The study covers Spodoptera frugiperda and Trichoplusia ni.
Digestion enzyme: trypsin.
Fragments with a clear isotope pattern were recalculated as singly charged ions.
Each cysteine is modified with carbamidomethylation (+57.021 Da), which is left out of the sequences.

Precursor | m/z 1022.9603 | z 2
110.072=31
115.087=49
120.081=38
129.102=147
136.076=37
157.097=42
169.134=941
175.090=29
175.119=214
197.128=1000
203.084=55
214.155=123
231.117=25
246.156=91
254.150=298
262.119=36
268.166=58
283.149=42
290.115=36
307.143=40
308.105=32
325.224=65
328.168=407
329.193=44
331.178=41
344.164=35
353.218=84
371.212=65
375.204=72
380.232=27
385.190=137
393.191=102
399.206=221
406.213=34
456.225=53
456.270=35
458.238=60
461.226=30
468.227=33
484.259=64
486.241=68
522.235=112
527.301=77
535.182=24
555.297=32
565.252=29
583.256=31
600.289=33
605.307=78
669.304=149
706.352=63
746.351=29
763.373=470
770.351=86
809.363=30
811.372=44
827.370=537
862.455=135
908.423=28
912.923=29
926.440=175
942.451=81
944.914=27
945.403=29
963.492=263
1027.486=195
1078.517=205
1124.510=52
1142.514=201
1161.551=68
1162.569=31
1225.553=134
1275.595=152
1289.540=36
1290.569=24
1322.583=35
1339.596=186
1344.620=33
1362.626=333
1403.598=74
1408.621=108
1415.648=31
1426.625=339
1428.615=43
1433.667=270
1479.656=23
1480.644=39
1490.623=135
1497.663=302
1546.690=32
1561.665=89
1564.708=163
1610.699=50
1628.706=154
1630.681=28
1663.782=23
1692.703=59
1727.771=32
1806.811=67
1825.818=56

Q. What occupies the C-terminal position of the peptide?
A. Residue: arginine (R).

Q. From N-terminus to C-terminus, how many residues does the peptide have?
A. It contains 19 residues.

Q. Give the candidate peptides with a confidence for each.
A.
1. GVPVMASNM(ox)DTVGTFEM(ox)AR | 0.99

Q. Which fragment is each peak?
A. {"120.081": "immonium F", "129.102": "a2", "157.097": "b2", "175.119": "y1", "246.156": "y2", "254.150": "b3", "290.115": "internal-MAS", "325.224": "a4", "328.168": "internal-PVM", "329.193": "y3-CH4SO", "353.218": "b4", "393.191": "y3", "399.206": "internal-PVMA", "458.238": "y4-CH4SO", "484.259": "b5", "486.241": "internal-PVMAS", "522.235": "y4", "527.301": "a6", "555.297": "b6", "605.307": "y5-CH4SO", "669.304": "y5", "706.352": "y6-CH4SO", "763.373": "y7-CH4SO", "770.351": "y6", "809.363": "y7-H2O", "827.370": "y7", "908.423": "y8-H2O", "912.923": "y17-CH4SO 2+", "926.440": "y8", "944.914": "y17 2+", "963.492": "y9-CH4SO", "1027.486": "y9", "1078.517": "y10-CH4SO", "1124.510": "y10-H2O", "1142.514": "y10", "1225.553": "y11-CH4SO", "1289.540": "y11", "1339.596": "y12-CH4SO", "1403.598": "y12", "1426.625": "y13-CH4SO", "1490.623": "y13", "1497.663": "y14-CH4SO", "1561.665": "y14", "1628.706": "y15-CH4SO", "1692.703": "y15", "1727.771": "y16-CH4SO", "1806.811": "b18-CH4SO"}

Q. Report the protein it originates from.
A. GMP reductase (LOC118277337, A0A9R0DRH2, Spodoptera frugiperda), residues 47 to 65 (not unique: other genes encoding it, 2).

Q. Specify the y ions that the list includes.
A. y1, y2, y3, y4, y5, y6, y7, y8, y9, y10, y11, y12, y13, y14, y15 and y17.

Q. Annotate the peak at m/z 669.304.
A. m/z 669.304 is assigned as y5, that is, the last 5 residues (FEMAR), charge 1+.

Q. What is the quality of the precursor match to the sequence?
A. The computed m/z is 1022.9605; the error is therefore -0.2 ppm.